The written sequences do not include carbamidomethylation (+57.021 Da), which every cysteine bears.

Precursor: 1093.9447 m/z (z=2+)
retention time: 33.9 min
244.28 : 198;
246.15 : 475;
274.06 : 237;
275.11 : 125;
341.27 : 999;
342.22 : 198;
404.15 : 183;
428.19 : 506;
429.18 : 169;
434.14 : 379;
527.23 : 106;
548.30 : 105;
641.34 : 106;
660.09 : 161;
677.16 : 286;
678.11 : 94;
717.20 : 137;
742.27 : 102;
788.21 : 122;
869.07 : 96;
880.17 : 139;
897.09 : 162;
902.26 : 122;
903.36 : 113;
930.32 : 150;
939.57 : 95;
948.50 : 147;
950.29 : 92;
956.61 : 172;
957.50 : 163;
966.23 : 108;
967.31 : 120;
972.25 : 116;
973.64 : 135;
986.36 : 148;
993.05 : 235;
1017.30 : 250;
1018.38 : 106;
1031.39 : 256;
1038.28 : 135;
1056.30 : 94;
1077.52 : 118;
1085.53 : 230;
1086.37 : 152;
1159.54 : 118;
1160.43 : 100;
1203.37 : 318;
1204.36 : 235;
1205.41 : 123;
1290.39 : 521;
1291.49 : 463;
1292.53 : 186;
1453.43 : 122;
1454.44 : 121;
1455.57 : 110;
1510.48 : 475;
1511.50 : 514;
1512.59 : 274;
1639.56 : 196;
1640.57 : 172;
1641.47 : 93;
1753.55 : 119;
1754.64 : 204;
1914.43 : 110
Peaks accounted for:
| m/z | ion |
|---|---|
| 244.28 | y2 |
| 246.15 | a2 |
| 274.06 | b2 |
| 341.27 | y3 |
| 428.19 | y4 |
| 429.18 | y4 isotope |
| 434.14 | b3 |
| 527.23 | y5 |
| 548.30 | b4 |
| 660.09 | b5-17 |
| 677.16 | b5 |
| 678.11 | b5 isotope |
| 717.20 | b6-17 |
| 742.27 | y7 |
| 880.17 | b7-17 |
| 897.09 | b7 |
| 902.26 | y8 |
| 948.50 | y17-18^2+ |
| 966.23 | b8-18 |
| 967.31 | b8-17 |
| 1017.30 | y9 |
| 1018.38 | y9 isotope |
| 1203.37 | y11 |
| 1204.36 | y11 isotope |
| 1290.39 | y12 |
| 1291.49 | y12 isotope |
| 1453.43 | y13 |
| 1454.44 | y13 isotope |
| 1510.48 | y14 |
| 1511.50 | y14 isotope |
| 1639.56 | y15 |
| 1640.57 | y15 isotope |
| 1753.55 | y16 |
Putative peptide: CICNEGYSGEDCSQVSPPK [high]
Chemical formula: C87H135N25O35S3 | Explained intensity: 65% | Backbone bonds with an ion: 14 of 18 | Precursor neutral mass: 2185.875 Da | Order not fixed by the main ion series: C1-I2, G9-E10, S13-Q14, P18-K19

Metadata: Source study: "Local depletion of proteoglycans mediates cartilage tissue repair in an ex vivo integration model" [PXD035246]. Species of origin: Sus scrofa domesticus. The sample: material: articular cartilage explant; medium: SILAC DMEM with 10% dialyzed FBS, heavy arginine and lysine. The digestion used trypsin. Instrument: Orbitrap Fusion Lumos (fragmentation by HCD). Fragment masses are of low resolution, good to about 0.5 m/z.